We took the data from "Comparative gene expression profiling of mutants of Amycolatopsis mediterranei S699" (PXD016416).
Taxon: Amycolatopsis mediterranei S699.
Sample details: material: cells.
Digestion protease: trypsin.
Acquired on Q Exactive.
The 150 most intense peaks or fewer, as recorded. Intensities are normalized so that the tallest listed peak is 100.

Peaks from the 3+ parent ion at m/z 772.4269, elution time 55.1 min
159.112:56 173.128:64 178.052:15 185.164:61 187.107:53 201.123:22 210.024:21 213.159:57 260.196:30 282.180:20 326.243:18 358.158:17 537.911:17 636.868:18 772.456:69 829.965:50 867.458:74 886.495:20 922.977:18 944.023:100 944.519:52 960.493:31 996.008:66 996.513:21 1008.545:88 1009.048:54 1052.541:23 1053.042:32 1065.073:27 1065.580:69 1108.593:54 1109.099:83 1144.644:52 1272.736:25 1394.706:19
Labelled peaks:
  260.196 y2 +IK
  1144.644 y10
  1272.736 y11 +K
  636.868 y11++
  829.965 y15++
  886.495 y16++ +L
  944.023 y17++ +D
  1008.545 y18++ +E
  1065.073 y19++ +L
  1108.593 y20++ +S
  187.107 b2 +VS
  282.180 b3-H2O
  159.112 a2
  173.128 SL-CO internal
  201.123 SL internal
  358.158 LED internal
  944.519 y17++ isotope
  1009.048 y18++ isotope
  1109.099 y20++ isotope
Interpretation: VSLEDLDSALKETNSLNLIIK, fairly high
Mods: none; Bond coverage: 9 of 20; Protein's organism: Amycolatopsis mediterranei; Observed mass: 2314.259 Da; Stretches of unproven order: D7-L10, E12-I19, I20-K21